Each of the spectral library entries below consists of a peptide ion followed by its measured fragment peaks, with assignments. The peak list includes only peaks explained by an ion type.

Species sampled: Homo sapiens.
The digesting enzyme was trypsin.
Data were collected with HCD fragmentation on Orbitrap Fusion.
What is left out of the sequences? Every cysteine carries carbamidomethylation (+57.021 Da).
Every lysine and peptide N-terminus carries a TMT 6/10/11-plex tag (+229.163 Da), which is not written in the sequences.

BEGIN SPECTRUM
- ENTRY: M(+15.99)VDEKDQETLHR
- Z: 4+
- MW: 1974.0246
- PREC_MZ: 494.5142
m/e|Rel. Int.|Annotation
898.440|0.097|y7
783.412|0.116|y6
766.386|0.231|y6-NH3
725.371|0.143|b8^2+
717.363|0.099|int DEKD
660.849|0.283|b7^2+
655.355|0.557|y5
637.342|0.171|y5-H2O
628.352|0.133|y8^2+
602.336|0.186|int DEK
596.819|0.626|b6^2+
591.302|0.377|b3
584.325|0.089|int DEK-H2O
539.305|0.495|b5^2+
530.299|0.106|b5-H2O^2+
527.307|0.513|b3-CH4SO
526.310|1.000|y4
476.274|0.299|b2
473.293|0.167|int KD
425.262|0.557|y3
412.276|0.092|b2-CH4SO
383.696|0.147|y6-NH3^2+
377.208|0.351|b1
312.178|0.557|y2
295.152|0.102|y2-NH3
263.659|0.111|y4^2+
230.170|0.626|whole tag
175.119|0.616|y1
110.071|0.221|imm. H
102.055|0.279|imm. E
101.071|0.100|imm. Q
END SPECTRUM
Conf.: 0.99